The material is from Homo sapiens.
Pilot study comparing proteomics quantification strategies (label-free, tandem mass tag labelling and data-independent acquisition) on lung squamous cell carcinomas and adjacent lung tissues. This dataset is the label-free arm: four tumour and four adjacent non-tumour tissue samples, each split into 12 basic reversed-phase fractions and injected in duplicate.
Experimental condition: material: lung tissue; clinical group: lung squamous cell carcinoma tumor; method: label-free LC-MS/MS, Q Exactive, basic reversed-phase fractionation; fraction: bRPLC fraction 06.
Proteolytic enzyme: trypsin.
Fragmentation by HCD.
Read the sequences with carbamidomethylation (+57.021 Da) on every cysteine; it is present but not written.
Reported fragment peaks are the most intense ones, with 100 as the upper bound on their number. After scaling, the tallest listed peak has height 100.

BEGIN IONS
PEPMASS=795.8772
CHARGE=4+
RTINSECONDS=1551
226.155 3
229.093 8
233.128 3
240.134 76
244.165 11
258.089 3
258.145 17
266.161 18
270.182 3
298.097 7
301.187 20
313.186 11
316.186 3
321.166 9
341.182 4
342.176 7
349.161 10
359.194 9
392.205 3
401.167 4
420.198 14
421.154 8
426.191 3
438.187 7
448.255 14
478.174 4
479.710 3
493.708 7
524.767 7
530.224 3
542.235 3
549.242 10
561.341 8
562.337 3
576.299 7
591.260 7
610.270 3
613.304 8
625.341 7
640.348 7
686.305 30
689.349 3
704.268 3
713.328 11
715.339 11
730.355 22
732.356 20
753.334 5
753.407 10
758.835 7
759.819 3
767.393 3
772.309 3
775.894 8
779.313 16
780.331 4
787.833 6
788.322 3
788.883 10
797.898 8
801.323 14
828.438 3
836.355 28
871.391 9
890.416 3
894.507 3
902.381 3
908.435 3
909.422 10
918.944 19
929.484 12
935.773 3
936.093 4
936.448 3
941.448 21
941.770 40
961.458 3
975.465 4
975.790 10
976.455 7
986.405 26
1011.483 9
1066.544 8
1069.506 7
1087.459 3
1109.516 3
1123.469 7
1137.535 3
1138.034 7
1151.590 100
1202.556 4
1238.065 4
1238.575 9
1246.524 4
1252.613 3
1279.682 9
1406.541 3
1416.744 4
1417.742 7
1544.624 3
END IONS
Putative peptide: [Carbamyl]-TLTPGGHAEHDGQPYCHKPCYGILFGPK [confident]
Mods: carbamylation on the N-terminus; Formula: C141H206N40O41S2; Monoisotopic mass: 3179.4706 Da; Precursor error: +2.9 ppm; Intensity explained: 49%; Taxon: Homo sapiens; Precursor neutral mass: 3179.480 Da; Order not fixed by the main ion series: T1-L2, P4-E9, H10-D11, G12-Q13, P14-Y15, P19-C20, Y21-G22, P27-K28
Interpreted peaks:
226.155,y2-H2O
240.134,b2-H2O
244.165,y2
258.145,b2
301.187,y3
341.182,b3-H2O
349.161,internal PGGH
359.194,b3
420.198,internal PGGHA
421.154,internal PYC
426.191,internal CHK
448.255,y4
478.174,internal PCYG
549.242,internal PGGHAE
561.341,y5
576.299,y10++
591.260,internal PCYGI
640.348,y11++
686.305,internal PYCHK
689.349,b7-H2O
788.883,y13++
836.355,b22+++
894.507,y8
918.944,y15++
941.448,y25+++
1011.483,y17++
1137.535,y19++
1138.034,y19++ 13C
1151.590,y10
1279.682,y11
1416.744,y12